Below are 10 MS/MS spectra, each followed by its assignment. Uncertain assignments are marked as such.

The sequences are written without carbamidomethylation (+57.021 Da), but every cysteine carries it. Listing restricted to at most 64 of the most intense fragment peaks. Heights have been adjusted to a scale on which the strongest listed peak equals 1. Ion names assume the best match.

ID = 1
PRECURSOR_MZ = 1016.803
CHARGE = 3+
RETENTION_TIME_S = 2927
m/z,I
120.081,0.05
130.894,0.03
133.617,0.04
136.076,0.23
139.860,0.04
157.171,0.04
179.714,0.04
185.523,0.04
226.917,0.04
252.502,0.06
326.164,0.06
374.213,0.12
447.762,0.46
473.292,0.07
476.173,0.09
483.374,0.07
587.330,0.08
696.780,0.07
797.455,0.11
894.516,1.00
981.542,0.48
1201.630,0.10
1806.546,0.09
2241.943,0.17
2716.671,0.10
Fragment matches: 374.213 -> y3, 473.292 -> y4, 587.330 -> y5, 797.455 -> y7, 894.516 -> y8, 447.762 -> y8++, 981.542 -> y9, 1201.630 -> y11, 120.081 -> Imm-F, 136.076 -> Imm-Y
Best match: PQDDYSVLFEDTSYADGYSPPLNVAQR as its M+1 isotope (prob. 0.90)
Bonds covered: 7 of 26 | Precursor neutral mass: 3047.387 Da (M+1 peak) | Stretches of unproven order: P1-D16, G17-Y18, P21-L22, A25-R27

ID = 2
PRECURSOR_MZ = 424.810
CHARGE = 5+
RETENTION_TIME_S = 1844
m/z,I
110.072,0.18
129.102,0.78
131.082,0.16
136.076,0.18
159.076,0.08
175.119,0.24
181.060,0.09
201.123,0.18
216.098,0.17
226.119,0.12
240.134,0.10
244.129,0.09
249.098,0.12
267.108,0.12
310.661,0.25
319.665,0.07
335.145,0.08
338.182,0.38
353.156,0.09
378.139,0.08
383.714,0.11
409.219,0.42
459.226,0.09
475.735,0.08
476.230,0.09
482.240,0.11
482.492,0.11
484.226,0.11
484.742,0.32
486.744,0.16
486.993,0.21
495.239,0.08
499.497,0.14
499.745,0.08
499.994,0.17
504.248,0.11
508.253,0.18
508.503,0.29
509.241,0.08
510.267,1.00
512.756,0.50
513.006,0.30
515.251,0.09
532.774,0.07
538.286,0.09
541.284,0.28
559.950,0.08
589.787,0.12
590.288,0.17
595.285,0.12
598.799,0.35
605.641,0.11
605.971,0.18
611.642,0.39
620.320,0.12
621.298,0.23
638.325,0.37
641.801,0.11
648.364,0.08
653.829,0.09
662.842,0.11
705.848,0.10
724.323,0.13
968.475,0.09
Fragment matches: 175.119 -> y1, 338.182 -> y2, 409.219 -> y3, 510.267 -> y4, 638.325 -> y5, 319.665 -> y5++, 383.714 -> y6++, 968.475 -> y8, 484.742 -> y8++, 541.284 -> y9++, 598.799 -> y10++, 662.842 -> y11++, 611.642 -> y15+++, 159.076 -> b2, 620.320 -> y5-H2O, 621.298 -> y5-NH3, 310.661 -> y5-H2O++, 475.735 -> y8-H2O++, 476.230 -> y8-NH3++, 532.774 -> y9-NH3++, 589.787 -> y10-H2O++, 590.288 -> y10-NH3++, 131.082 -> a2, 201.123 -> internal-LS, 244.129 -> internal-KD, 267.108 -> internal-Q(deam)H, 110.072 -> Imm-H, 136.076 -> Imm-Y
Best match: ASQ(deam)HELEKDLSDKQTAYR (prob. 0.85) or ASQHELEKDLSDKQTAYR as its M+1 isotope (prob. 0.10)
Deamidation and a 13C precursor both add about 1 Da.
Bonds covered: 12 of 17 | Precursor neutral mass: 2119.014 Da | Stretches of unproven order: A1-S2, H4-E7, S11-D12

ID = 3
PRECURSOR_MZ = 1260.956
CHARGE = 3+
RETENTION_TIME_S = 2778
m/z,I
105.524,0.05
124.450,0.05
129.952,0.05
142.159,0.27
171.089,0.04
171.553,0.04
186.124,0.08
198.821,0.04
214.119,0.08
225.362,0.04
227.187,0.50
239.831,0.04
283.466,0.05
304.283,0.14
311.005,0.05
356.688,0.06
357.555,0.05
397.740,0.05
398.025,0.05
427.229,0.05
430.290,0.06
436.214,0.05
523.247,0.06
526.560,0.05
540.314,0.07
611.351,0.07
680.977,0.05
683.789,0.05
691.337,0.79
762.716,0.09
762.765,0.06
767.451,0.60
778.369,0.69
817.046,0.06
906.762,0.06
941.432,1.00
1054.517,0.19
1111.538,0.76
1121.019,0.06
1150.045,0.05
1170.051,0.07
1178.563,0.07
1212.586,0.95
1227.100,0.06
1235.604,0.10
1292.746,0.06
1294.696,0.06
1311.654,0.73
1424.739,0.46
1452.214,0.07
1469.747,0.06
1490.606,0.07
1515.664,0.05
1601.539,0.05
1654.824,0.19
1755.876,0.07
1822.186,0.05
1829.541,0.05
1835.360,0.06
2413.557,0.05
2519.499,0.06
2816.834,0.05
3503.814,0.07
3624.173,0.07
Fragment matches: 436.214 -> y4, 523.247 -> y5, 691.337 -> y7, 778.369 -> y8, 941.432 -> y9, 1054.517 -> y10, 1111.538 -> y11, 1212.586 -> y12, 1311.654 -> y13, 1424.739 -> y14, 214.119 -> b2, 427.229 -> b4, 540.314 -> b5, 611.351 -> b6, 767.451 -> b7, 1294.696 -> b12, 1654.824 -> b15, 1755.876 -> b16, 1235.604 -> b23++, 1121.019 -> b21-NH3++, 1170.051 -> b22-H2O++, 186.124 -> a2
Best match: NVVNIARPSSQQSSWTSANN(deam)DVIVTGIYSPASSSSR (prob. 0.40) or NVVNIARPSSQQSSWTSAN(deam)NDVIVTGIYSPASSSSR (prob. 0.40) or NVVNIARPSSQQSSWTSANNDVIVTGIYSPASSSSR as its M+1 isotope (prob. 0.20)
Precursor neutral mass: 3779.846 Da

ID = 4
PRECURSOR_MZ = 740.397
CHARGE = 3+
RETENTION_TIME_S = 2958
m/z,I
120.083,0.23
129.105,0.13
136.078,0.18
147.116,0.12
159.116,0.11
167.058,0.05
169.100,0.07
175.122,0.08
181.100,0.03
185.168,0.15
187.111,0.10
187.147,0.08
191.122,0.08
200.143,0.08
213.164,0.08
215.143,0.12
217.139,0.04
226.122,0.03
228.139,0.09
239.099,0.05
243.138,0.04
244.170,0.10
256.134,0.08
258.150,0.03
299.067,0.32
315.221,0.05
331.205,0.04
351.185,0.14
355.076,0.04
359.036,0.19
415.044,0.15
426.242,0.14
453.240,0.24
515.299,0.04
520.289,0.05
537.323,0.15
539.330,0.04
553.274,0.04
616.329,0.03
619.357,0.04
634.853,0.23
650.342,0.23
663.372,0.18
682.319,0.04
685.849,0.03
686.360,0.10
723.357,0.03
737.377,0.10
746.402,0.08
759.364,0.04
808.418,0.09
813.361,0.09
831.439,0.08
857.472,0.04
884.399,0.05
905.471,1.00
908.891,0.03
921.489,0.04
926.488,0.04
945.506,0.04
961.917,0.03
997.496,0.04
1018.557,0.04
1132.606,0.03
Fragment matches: 147.116 -> y1, 650.342 -> y5, 737.377 -> y6, 808.418 -> y7, 905.471 -> y8, 453.240 -> y8++, 1018.557 -> y9, 1132.606 -> y10, 129.105 -> y1-H2O, 258.150 -> y2-NH3, 256.134 -> internal-PAS, 426.242 -> internal-PTIN, 539.330 -> internal-PTINI, 120.083 -> Imm-F
Best match: KSVLCSTPTINIPASPFMQK (prob. 0.90)
Bonds covered: 7 of 19 | Precursor neutral mass: 2218.169 Da | Stretches of unproven order: K1-I10, P16-Q19

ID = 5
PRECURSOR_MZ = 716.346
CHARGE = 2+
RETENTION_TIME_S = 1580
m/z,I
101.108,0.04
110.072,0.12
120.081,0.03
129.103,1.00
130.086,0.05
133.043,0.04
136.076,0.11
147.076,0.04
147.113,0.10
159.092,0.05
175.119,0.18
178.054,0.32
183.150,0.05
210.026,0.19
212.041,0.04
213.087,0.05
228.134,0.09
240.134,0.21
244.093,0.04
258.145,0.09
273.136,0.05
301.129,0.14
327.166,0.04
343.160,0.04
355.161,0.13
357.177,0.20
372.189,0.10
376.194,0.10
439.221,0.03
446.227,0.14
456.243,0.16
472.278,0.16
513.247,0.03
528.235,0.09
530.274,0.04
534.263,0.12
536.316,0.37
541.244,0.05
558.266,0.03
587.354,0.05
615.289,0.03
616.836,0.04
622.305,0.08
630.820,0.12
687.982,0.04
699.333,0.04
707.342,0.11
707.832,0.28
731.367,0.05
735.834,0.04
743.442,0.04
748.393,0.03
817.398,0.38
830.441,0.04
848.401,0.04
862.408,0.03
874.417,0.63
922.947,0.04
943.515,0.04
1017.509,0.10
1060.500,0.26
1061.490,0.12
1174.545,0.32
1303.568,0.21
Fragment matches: 175.119 -> y1, 376.194 -> y4, 534.263 -> y6, 817.398 -> y8, 874.417 -> y9, 1060.500 -> y10, 1174.545 -> y11, 1303.568 -> y12, 258.145 -> b2, 372.189 -> b3, 558.266 -> b4, 615.289 -> b5, 240.134 -> b2-H2O, 355.161 -> b3-NH3, 541.244 -> b4-NH3, 101.108 -> a1, 530.274 -> a4, 707.342 -> precursor-H2O++, 707.832 -> precursor-NH3++, 244.093 -> internal-EN, 273.136 -> internal-NW-CO, 301.129 -> internal-NW, 159.092 -> Imm-W
Best match: KENWGPWSAGGSR (prob. 0.99)
Bonds covered: 8 of 12 | Precursor neutral mass: 1430.677 Da | Stretches of unproven order: P6-W7, S8-A9, G10-S12

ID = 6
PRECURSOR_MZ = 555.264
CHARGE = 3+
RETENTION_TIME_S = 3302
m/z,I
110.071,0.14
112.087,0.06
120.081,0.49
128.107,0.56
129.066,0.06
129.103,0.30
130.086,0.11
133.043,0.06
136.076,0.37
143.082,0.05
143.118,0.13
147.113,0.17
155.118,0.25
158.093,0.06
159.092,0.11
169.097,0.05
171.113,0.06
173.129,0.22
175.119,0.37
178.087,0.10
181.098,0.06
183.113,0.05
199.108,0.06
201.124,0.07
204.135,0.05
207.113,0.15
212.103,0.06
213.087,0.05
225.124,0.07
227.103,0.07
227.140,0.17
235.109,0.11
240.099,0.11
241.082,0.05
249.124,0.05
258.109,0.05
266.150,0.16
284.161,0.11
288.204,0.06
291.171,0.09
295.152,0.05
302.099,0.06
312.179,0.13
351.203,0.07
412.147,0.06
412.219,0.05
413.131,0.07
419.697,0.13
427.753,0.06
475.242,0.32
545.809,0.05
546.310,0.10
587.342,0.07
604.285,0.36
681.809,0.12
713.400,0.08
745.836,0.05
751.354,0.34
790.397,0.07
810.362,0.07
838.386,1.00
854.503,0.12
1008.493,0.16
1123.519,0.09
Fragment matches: 175.119 -> y1, 312.179 -> y2, 475.242 -> y3, 604.285 -> y4, 751.354 -> y5, 838.386 -> y6, 419.697 -> y6++, 1008.493 -> y8, 1123.519 -> y9, 284.161 -> b2, 412.219 -> b3, 158.093 -> y1-NH3, 295.152 -> y2-NH3, 681.809 -> y11-H2O++, 745.836 -> y12-H2O++, 266.150 -> b2-H2O, 128.107 -> a1, 143.118 -> internal-GI-CO, 171.113 -> internal-GI, 173.129 -> internal-IS-CO, 183.113 -> internal-IS-H2O, 201.124 -> internal-IS, 207.113 -> internal-SF-CO, 235.109 -> internal-SF, 240.099 -> internal-QE-H2O, 258.109 -> internal-QE, 302.099 -> internal-EDG, 110.071 -> Imm-H, 112.087 -> Imm-R-NH3, 120.081 -> Imm-F, 136.076 -> Imm-Y
Best match: (ac)-LQQEDGISFEYHR (prob. 0.99)
Bonds covered: 10 of 12 | Precursor neutral mass: 1662.770 Da | Stretches of unproven order: L1-Q2, G6-I7

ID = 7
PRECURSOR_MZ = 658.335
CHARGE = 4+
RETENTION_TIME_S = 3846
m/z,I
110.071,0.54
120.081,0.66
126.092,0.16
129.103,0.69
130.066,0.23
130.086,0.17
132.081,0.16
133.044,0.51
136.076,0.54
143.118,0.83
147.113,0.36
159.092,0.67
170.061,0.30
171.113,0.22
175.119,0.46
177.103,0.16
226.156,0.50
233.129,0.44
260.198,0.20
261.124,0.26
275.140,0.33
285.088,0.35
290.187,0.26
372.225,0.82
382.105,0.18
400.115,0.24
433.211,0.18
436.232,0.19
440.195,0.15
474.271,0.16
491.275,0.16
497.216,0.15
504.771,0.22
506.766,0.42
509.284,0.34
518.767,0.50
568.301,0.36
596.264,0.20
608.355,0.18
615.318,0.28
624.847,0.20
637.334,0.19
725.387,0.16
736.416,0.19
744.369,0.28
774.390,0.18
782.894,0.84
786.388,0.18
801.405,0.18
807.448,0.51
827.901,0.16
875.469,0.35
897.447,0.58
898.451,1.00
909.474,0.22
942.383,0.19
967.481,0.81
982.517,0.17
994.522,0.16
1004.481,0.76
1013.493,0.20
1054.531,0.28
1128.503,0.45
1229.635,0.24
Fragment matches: 147.113 -> y1, 372.225 -> y3, 509.284 -> y4, 608.355 -> y5, 736.416 -> y6, 807.448 -> y7, 967.481 -> y8, 171.113 -> b1, 786.388 -> b6, 518.767 -> b8++, 568.301 -> b9++, 624.847 -> b10++, 725.387 -> b12++, 782.894 -> b13++, 129.103 -> y1-H2O, 130.086 -> y1-NH3, 491.275 -> y4-H2O, 774.390 -> b13-NH3++, 143.118 -> a1, 436.232 -> internal-AQVH, 110.071 -> Imm-H, 133.044 -> Imm-C(cam)
Best match: (ac)-KLQCVDLHVISNDVCAQVHPQK (prob. 0.99)
Bonds covered: 14 of 21 | Precursor neutral mass: 2629.311 Da | Stretches of unproven order: L2-D6, L7-H8, S11-N12, P20-Q21

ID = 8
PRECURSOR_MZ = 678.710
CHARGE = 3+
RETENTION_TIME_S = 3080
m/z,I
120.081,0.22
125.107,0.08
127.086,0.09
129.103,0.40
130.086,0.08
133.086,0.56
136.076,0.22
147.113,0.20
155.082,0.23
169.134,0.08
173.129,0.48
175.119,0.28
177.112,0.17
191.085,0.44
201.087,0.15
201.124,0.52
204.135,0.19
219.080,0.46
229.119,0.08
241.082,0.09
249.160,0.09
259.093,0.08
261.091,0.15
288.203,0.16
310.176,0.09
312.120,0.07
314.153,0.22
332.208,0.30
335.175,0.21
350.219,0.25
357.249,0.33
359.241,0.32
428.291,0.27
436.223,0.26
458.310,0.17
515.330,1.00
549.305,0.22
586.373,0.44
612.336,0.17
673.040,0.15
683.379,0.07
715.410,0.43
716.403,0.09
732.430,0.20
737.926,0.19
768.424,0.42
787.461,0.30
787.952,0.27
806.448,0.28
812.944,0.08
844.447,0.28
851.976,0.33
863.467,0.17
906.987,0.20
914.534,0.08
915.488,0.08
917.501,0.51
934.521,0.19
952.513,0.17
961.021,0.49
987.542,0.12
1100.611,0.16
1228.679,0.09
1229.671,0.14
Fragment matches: 147.113 -> y1, 204.135 -> y2, 335.175 -> y3, 436.223 -> y4, 549.305 -> y5, 806.448 -> y7, 737.926 -> y13++, 787.461 -> y14++, 851.976 -> y15++, 917.501 -> y16++, 961.021 -> y17++, 201.124 -> b2, 987.542 -> b9, 1100.611 -> b10, 1228.679 -> b11, 129.103 -> y1-H2O, 130.086 -> y1-NH3, 952.513 -> y17-NH3++, 314.153 -> b3-H2O, 906.987 -> b16-H2O++, 173.129 -> a2, 673.040 -> precursor-NH3+++
Best match: LSMEVLRASLQKELTMGK (prob. 0.99)
Bonds covered: 13 of 17 | Precursor neutral mass: 2033.108 Da | Stretches of unproven order: L6-S9, K12-E13

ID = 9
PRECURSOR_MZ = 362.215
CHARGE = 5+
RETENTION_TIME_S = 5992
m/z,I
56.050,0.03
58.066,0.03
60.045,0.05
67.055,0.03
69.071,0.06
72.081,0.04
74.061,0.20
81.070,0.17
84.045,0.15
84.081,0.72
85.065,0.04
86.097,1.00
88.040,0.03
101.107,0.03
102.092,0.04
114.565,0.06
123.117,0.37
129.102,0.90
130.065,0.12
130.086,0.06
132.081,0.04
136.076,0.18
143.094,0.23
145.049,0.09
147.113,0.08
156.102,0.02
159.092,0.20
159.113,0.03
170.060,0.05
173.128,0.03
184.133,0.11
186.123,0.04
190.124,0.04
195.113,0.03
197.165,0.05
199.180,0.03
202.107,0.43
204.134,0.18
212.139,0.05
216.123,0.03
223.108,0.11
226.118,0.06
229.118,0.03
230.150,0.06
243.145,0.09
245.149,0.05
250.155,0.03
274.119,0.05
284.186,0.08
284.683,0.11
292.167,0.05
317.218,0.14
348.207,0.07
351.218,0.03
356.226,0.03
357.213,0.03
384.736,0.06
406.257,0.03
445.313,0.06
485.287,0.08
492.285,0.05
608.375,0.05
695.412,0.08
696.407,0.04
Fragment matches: 147.113 -> y1, 74.061 -> y1++, 204.134 -> y2, 317.218 -> y3, 159.113 -> y3++, 445.313 -> y4, 608.375 -> y5, 695.412 -> y6, 348.207 -> y6++, 230.150 -> b2, 129.102 -> y1-H2O, 130.086 -> y1-NH3, 186.123 -> y2-H2O, 212.139 -> b2-H2O, 356.226 -> internal-NKI, 357.213 -> internal-KID, 492.285 -> internal-LSYK, 60.045 -> Imm-S, 84.081 -> Imm-K-NH3, 86.097 -> Imm-L/I, 88.040 -> Imm-D, 101.107 -> Imm-K, 136.076 -> Imm-Y, 159.092 -> Imm-W
Best match: TKIDWNKILSYKIGK (prob. 0.99)
Bonds covered: 7 of 14 | Precursor neutral mass: 1806.039 Da | Stretches of unproven order: T1-K2, I3-L9

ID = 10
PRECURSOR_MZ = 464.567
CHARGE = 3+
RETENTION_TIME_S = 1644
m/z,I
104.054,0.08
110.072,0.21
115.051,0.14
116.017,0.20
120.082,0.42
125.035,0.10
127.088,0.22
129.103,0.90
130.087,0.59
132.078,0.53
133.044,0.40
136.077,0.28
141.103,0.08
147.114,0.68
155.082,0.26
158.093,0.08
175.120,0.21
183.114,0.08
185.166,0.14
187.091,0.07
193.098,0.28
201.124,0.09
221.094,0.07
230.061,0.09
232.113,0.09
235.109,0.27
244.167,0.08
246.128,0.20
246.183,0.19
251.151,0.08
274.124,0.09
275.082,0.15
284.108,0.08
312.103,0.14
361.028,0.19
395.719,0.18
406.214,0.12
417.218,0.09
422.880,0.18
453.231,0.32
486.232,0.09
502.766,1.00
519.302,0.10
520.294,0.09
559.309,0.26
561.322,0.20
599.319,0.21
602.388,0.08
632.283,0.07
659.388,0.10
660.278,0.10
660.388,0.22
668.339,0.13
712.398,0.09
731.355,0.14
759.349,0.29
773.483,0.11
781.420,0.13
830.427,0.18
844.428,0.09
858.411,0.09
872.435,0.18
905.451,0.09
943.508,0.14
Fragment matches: 147.114 -> y1, 246.183 -> y2, 406.214 -> y3, 519.302 -> y4, 395.719 -> y6++, 905.451 -> y7, 453.231 -> y7++, 502.766 -> y8++, 559.309 -> y9++, 275.082 -> b2, 129.103 -> y1-H2O, 130.087 -> y1-NH3, 486.232 -> internal-VDRD, 133.044 -> Imm-C(cam)
Best match: NCLVDRDLCVK (prob. 0.99)
Bonds covered: 8 of 10 | Precursor neutral mass: 1390.679 Da | Stretches of unproven order: N1-C2, R6-D7

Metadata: Source species: Homo sapiens. Digestion of the proteins employed trypsin. Ion dissociation was performed by HCD.